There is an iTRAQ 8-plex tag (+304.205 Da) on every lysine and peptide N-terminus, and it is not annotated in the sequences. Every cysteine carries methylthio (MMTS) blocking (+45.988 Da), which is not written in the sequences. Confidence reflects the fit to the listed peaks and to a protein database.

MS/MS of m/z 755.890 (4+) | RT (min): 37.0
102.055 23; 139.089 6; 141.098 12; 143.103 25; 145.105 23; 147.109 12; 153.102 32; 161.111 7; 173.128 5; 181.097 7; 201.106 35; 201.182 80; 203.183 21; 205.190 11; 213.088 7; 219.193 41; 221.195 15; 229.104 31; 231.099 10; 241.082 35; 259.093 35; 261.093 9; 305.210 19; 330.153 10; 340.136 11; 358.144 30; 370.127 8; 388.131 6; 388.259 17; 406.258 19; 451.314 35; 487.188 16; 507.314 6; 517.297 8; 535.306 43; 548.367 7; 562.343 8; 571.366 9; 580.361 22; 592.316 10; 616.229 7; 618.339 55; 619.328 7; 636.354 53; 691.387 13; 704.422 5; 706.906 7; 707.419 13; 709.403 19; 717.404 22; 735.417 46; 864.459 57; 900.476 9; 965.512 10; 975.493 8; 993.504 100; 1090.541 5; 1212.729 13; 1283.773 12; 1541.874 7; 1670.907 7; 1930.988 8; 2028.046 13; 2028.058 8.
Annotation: 451.314 -> y1, 580.361 -> y2, 709.403 -> y3, 571.366 -> y4++, 1212.729 -> y5, 1283.773 -> y6, 706.906 -> y7++, 1541.874 -> y8, 1670.907 -> y9, 900.476 -> y10++, 1930.988 -> y11, 2028.046 -> y12, 406.258 -> b1, 535.306 -> b2, 636.354 -> b3, 735.417 -> b4, 864.459 -> b5, 993.504 -> b6, 1090.541 -> b7, 562.343 -> y2-H2O, 691.387 -> y3-H2O, 517.297 -> b2-H2O, 618.339 -> b3-H2O, 717.404 -> b4-H2O, 975.493 -> b6-H2O, 507.314 -> a2, 707.419 -> a4, 965.512 -> a6, 213.088 -> int ET-H2O, 231.099 -> int ET, 241.082 -> int EE-H2O, 259.093 -> int EE, 358.144 -> int EPM, 487.188 -> int EEPM, 616.229 -> int PMEEE, 704.422 -> int EAAK, 102.055 -> E immonium, 305.210 -> tag ion
Sequences that fit:
#1 TETVEEPMEEEEAAKEEK, probability 99%
PTMs: only the fixed ones | Monoisotopic mass: 3019.5312 Da | Bonds covered: 17 of 17 | Species: Homo sapiens | Measured neutral mass: 3019.531 Da | Order not shown by the fragments: none

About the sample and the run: The sample was obtained from Homo sapiens. Sample conditions: strain: Calu-3; material: cells. The proteins were cleaved with trypsin. Instrument of acquisition: TripleTOF 5600.